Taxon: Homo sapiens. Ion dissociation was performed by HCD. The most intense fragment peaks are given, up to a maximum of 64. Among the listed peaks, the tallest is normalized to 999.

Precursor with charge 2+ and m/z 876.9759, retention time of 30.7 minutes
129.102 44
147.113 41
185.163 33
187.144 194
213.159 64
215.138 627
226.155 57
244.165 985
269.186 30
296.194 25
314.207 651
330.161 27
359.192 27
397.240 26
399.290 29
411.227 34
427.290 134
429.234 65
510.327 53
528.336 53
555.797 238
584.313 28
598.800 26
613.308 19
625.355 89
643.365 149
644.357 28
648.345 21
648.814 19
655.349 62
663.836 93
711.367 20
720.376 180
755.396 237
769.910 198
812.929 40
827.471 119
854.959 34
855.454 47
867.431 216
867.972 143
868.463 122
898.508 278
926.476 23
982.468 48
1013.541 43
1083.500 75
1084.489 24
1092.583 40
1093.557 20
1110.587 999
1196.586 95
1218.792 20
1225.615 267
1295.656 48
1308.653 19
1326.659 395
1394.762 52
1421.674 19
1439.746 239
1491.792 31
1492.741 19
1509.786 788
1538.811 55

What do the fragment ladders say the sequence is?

A neutral mass of 1751.937 Da follows from the precursor at m/z 876.9759 with charge 2+.

y fragments, read from the C-terminus, starting with one water and one proton (19.018):
y1 147.113: +128.095 = K
y2 244.165: +97.052 = P
y3 359.192: +115.027 = D
y ion 827.471: +468.279 = an open gap
y ion 898.508: +71.037 = A
y ion 1013.541: +115.033 = D
y ion 1225.615: +212.074 = possibly D + P
y ion 1326.659: +101.044 = T
y ion 1439.746: +113.087 = L/I
y ion 1538.811: +99.065 = V
Spacing between the final y ion and MH+: 214.13 = possibly L/I + T

The b ions, taken from the N-terminus, build up from a proton (1.007):
b2 215.138: +214.131 = possibly L/I + T
b3 314.207: +99.069 = V
b4 427.290: +113.083 = L/I
b5 528.336: +101.046 = T
b6 643.365: +115.029 = D
b ion 926.476: +283.111 = an open gap
b ion 1394.762: +468.286 = an open gap
b ion 1509.786: +115.024 = D
Gap between the last b ion and the whole peptide (MH+, less water): 225.15 = possibly K + P

The complement of y 1013.541 lies 97.05 from b 643.365: P

Together the steps give <gap 214.131>VLTDPDA<gap 468.286>DPK, with each open stretch written as its mass. Mass does not tell L from I, so L stands for either.

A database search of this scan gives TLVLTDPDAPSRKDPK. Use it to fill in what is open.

TL accounts for the 214.131 gap (calc. 214.132).
PSRK accounts for the 468.286 gap (calc. 468.281).
The whole peptide comes to 1751.942 Da, against 1751.937 measured.

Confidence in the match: 99%
Fragment annotation: y_1-H2O at 129.102, y_1 at 147.113, int(LV-CO) at 185.163, a_2 at 187.144, int(LV) at 213.159, b_2 at 215.138, y_2-H2O at 226.155, y_2 at 244.165, b_3-H2O at 296.194, b_3 at 314.207, y_3 at 359.192, b_4 at 427.290, int(VLTD) at 429.234, b_5-H2O at 510.327, b_5 at 528.336, y_10^2 at 555.797, int(PSRKD) at 584.313, y_11^2 at 613.308, b_6-H2O at 625.355, b_6 at 643.365, y_12^2 at 663.836, y_13-H2O^2 at 711.367, y_13^2 at 720.376, b_14^2 at 755.396, y_14^2 at 769.910, y_7 at 827.471, precursor-H2O^2 at 867.972, precursor-NH3^2 at 868.463, y_8 at 898.508, b_9 at 926.476, y_9 at 1013.541, y_10-H2O at 1092.583, y_10-NH3 at 1093.557, y_11 at 1225.615, y_12-H2O at 1308.653, y_12 at 1326.659, b_13 at 1394.762, y_13 at 1439.746, b_14 at 1509.786, y_14 at 1538.811